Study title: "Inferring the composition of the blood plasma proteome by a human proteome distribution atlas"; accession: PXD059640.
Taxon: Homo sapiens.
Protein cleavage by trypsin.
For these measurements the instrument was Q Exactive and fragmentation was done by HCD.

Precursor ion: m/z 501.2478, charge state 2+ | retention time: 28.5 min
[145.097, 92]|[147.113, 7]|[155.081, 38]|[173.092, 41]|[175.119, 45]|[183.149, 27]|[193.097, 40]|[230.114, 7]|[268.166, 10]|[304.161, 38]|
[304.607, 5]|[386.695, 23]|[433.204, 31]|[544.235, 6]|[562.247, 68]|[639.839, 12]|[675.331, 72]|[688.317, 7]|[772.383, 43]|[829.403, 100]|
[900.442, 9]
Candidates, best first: {"TAGPLEEER": "99%"}
Precursor error: -1.5 ppm; Cleavages seen: 8 of 8; Neutral mass: 1000.481 Da; Cleavage: one end was not made by the enzyme
Fragment ions: 175.119 -> y1+ +R; 304.161 -> y2+ +E; 433.204 -> y3+ +E; 562.247 -> y4+ +E; 675.331 -> y5+ +L; 772.383 -> y6+ +P; 386.695 -> y6++; 829.403 -> y7+ +G; 900.442 -> y8+ +A; 173.092 -> b2+ +TA; 230.114 -> b3+ +G; 544.235 -> y4-H2O+; 155.081 -> b2-H2O+; 145.097 -> a2+; 268.166 -> GPL internal